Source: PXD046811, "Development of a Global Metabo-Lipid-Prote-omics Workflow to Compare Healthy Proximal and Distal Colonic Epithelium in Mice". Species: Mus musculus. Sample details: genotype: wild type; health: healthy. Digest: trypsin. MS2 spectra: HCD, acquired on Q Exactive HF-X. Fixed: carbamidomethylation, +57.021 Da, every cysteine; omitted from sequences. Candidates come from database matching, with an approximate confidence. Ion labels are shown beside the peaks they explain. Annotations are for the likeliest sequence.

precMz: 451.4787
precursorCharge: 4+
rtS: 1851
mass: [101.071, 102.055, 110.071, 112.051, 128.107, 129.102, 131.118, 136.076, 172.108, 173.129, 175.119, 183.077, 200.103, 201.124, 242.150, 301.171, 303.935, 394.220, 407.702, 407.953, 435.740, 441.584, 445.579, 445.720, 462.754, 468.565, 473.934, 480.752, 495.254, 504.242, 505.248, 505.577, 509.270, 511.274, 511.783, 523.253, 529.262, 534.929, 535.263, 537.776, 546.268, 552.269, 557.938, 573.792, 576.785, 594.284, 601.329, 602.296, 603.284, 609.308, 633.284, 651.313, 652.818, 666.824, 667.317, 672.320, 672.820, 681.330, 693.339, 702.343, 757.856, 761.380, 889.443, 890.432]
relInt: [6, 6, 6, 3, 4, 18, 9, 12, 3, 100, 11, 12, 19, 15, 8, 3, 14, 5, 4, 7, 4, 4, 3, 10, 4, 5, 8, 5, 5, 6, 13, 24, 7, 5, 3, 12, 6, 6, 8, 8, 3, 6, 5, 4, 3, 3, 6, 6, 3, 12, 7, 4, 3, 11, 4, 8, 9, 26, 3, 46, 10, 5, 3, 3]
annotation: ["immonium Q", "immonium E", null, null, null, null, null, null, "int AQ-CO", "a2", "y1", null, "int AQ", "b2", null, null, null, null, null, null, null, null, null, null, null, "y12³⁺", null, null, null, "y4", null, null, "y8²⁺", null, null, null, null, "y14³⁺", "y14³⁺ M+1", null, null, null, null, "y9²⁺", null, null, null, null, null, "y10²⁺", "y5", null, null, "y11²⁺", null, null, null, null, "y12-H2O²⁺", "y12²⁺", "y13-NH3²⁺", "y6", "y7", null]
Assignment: SLAQADAEKQKEEAER
Certainty: 99%
Next best: none
Monoisotopic mass: 1801.8806 Da
Error: +2.8 ppm
Bond coverage: 11 of 15